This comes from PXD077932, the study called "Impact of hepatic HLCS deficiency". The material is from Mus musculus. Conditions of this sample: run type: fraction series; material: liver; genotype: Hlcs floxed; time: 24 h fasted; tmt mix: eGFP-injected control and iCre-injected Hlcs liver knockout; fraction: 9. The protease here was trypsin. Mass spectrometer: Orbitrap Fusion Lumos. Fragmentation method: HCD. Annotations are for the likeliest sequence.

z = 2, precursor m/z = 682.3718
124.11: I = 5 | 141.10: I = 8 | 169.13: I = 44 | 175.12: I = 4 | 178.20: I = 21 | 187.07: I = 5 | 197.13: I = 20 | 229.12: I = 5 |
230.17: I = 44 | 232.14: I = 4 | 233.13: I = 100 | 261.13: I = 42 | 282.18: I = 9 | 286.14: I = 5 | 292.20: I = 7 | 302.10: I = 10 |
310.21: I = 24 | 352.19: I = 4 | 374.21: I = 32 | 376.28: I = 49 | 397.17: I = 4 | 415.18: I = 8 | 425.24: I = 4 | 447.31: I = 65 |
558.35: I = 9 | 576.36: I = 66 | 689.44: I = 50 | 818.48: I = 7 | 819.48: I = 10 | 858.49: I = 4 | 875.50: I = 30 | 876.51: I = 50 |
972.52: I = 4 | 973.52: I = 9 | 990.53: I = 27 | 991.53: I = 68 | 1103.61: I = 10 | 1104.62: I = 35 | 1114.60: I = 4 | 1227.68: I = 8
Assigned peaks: y1 +K[TMT6plex] at 376.28, y2 +A at 447.31, y3 +E at 576.36, y4 +I at 689.44, y5 +E at 818.48, y6 +G at 875.50, y7 +D at 990.53, y8 +L at 1103.61, b2 +M[Oxidation]L at 261.13, b3 +L at 374.21, y3-H2O at 558.35, y7-H2O at 972.52, b2-CH4SO at 197.13, b3-CH4SO at 310.21, b4-CH4SO at 425.24, a2 at 233.13, internal GE at 187.07, internal LD at 229.12, internal LDG at 286.14, internal DGE at 302.10, internal LDGE at 415.18, whole tag at 230.17
First choice: M[Oxidation]LLDGEIEAK[TMT6plex]
Conf.: very strong
Also possible: n/a
Modifications: oxidation on M1 and a TMT 6/10/11-plex tag on K10; Chemical formula: C56[13C]4H103N12[15N]O20S; Mass error: +1.7 ppm; Matched intensity: 67%; Bonds covered: 8 of 9; Species: Mus musculus; Observed mass: 1362.729 Da